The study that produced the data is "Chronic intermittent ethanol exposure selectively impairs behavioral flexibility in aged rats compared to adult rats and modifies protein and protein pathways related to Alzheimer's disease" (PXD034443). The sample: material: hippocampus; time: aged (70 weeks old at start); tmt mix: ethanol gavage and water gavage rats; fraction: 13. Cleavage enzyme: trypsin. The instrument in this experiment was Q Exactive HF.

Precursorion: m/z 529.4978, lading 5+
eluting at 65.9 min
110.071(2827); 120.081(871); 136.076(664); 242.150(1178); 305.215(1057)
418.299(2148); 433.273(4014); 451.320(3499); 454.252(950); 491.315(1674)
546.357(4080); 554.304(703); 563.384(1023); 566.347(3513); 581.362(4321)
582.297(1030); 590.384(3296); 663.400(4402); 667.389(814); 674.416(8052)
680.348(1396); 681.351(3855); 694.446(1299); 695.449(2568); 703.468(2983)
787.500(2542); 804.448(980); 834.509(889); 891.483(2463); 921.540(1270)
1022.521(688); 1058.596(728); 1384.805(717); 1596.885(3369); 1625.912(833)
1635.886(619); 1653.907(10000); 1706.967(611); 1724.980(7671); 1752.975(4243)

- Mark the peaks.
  [(451.32, "y1 +K[TMTpro]"), (566.35, "y2 +D"), (663.40, "y3 +P"), (491.32, "b2 +[TMTpro]-SV"), (590.38, "b3 +V"), (703.47, "b4 +L"), (834.51, "b5 +M"), (921.54, "b6 +S"), (1058.60, "b7 +H"), (1384.81, "b10 +LGR"), (1596.89, "b12 +PD"), (1653.91, "b13 +G"), (1752.98, "b14 +V"), (1635.89, "b13-H2O"), (1625.91, "a13"), (1724.98, "a14"), (110.07, "immonium H"), (305.22, "tag ion")]

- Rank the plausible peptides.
  1. [TMTpro]-SVVLMSHLGRPDGVPMPDK[TMTpro]	confident